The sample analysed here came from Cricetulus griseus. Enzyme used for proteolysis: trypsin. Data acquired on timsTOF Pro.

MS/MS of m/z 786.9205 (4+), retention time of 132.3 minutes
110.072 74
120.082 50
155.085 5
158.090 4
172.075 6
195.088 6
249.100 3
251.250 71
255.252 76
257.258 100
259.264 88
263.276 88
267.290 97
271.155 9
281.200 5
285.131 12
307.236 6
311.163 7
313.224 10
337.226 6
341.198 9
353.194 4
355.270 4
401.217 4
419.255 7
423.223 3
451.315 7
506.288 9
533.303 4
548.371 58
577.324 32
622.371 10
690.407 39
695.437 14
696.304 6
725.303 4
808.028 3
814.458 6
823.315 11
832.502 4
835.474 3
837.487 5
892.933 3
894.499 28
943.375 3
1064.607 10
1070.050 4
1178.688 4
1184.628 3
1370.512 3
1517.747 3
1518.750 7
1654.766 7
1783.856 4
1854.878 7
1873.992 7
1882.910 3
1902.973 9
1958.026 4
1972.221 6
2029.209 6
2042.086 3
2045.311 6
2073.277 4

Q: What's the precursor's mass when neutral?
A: The calculation (m/z − 1.00728) × 4 returns 3143.653 Da.

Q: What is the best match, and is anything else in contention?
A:
* [TMTpro]-SNAIFGLGLLAEHGGC[Carbamidomethyl]PAQDHFPK[TMTpro]: almost certain, 98%

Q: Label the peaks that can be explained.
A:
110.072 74 imm(H)
120.082 50 imm(F)
155.085 5 ?
158.090 4 ?
172.075 6 ?
195.088 6 ?
249.100 3 ?
251.250 71 ?
255.252 76 ?
257.258 100 ?
259.264 88 ?
263.276 88 ?
267.290 97 ?
271.155 9 ?
281.200 5 ?
285.131 12 ?
307.236 6 ?
311.163 7 ?
313.224 10 ?
337.226 6 ?
341.198 9 ?
353.194 4 ?
355.270 4 ?
401.217 4 ?
419.255 7 ?
423.223 3 ?
451.315 7 y1
506.288 9 b2
533.303 4 ?
548.371 58 y2
577.324 32 b3
622.371 10 ?
690.407 39 b4
695.437 14 y3
696.304 6 int(PAQDHF)
725.303 4 ?
808.028 3 ?
814.458 6 b13++
823.315 11 ?
832.502 4 y4
835.474 3 ?
837.487 5 b5
892.933 3 ?
894.499 28 b6
943.375 3 ?
1064.607 10 b8
1070.050 4 ?
1178.688 4 ?
1184.628 3 ?
1370.512 3 ?
1517.747 3 y11
1518.750 7 ?
1654.766 7 ?
1783.856 4 y13
1854.878 7 y14
1873.992 7 ?
1882.910 3 ?
1902.973 9 ?
1958.026 4 ?
1972.221 6 ?
2029.209 6 ?
2042.086 3 ?
2045.311 6 ?
2073.277 4 ?

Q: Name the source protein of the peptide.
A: Importin-4 isoform X1 (Ipo4, A0A9J7HGI5), residues 917 to 940.

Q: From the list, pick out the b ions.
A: b2, b3, b4, b5, b6, b8 and b13.

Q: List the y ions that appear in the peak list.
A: y1, y2, y3, y4, y11, y13 and y14.